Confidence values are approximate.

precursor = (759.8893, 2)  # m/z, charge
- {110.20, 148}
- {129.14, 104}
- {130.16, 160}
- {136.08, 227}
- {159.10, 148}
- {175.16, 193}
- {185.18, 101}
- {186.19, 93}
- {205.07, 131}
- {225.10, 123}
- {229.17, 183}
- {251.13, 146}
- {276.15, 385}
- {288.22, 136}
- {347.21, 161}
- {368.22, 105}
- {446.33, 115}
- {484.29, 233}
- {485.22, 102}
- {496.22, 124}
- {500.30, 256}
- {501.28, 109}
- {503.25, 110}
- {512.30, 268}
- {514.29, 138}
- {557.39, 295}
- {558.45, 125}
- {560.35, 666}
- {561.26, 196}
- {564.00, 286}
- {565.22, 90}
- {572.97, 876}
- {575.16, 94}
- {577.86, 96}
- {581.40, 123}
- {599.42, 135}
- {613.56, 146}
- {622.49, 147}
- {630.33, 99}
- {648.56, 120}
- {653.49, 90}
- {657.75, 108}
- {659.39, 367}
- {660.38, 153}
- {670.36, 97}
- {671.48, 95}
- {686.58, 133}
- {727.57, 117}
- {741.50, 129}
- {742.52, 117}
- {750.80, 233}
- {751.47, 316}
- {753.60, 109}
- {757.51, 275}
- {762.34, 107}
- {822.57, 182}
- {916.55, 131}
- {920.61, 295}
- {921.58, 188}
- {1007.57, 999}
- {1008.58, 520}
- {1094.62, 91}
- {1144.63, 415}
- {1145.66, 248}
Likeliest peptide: FGAVHSYSIGPVER
Estimated confidence: 99%
Measured neutral mass: 1517.764 Da
Order not fixed by the main ion series: P11-E13
Annotation:
mz,ion
175.16,y1+
500.30,y4+
557.39,y5+
670.36,y6+
757.51,y7+
920.61,y8+
1007.57,y9+
1144.63,y10+
572.97,y10++
622.49,y11++
686.58,y13++
205.07,b2+
276.15,b3+
512.30,b5+
599.42,b6+
762.34,b7+
581.40,b6-H2O+
347.21,a4+
484.29,a5+
750.80,prec-H2O++
110.20,Imm-H
136.08,Imm-Y
501.28,y4+ isotope
558.45,y5+ isotope
921.58,y8+ isotope
1008.58,y9+ isotope
1145.66,y10+ isotope

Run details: The proteins were cleaved with trypsin. The instrument was Orbitrap Fusion, and the fragmentation method was HCD. The fragment scans are low resolution (about ±0.5 m/z).